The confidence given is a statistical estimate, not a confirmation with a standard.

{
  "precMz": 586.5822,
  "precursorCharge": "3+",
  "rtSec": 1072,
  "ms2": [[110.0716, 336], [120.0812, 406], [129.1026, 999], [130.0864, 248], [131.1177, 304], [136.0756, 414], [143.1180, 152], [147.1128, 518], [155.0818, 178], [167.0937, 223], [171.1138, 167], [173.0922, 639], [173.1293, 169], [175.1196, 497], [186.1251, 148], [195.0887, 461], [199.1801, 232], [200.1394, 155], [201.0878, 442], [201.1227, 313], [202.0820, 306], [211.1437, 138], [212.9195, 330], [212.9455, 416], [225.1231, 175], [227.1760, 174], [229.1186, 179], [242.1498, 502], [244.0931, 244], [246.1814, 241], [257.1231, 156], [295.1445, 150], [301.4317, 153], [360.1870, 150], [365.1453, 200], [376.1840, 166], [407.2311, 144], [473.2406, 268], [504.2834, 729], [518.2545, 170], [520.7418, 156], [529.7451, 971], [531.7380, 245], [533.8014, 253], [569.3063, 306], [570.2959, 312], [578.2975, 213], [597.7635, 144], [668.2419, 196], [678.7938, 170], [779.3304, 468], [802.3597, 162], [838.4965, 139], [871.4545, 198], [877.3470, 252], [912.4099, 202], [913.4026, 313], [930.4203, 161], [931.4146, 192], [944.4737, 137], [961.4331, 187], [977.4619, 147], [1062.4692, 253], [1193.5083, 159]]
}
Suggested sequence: AESNYMGKDDEDLDR (confidence 0.99)
Modifications: none
Molecular formula: C70H108N20O31S
Error: +2.1 ppm
Intensity explained: 22%
Bonds covered: 7 of 14
Protein: Tetraspanin (tspan6, Q7SXT2)
Neutral mass: 1756.725 Da
Residues the ladder does not order: A1-E2, S3-N4, G7-K8, D9-E11, D12-D14
Identified fragments: imm(Y) (136.0756), a(2) (173.0922), y(1) (175.1196), b(2) (201.0878), int. SNY (365.1453), y(4) (518.2545), y(9) 2+ (531.7380), y(11) 2+ (678.7938), y(13) 2+ (779.3304), y(7) (877.3470), y(9) (1062.4692), y(10) (1193.5083)

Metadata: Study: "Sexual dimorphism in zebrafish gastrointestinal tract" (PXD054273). Source species: Danio rerio. Sample details: material: gastrointestinal tract. Proteolysis: trypsin. MS instrument: Q Exactive HF | fragmentation: HCD.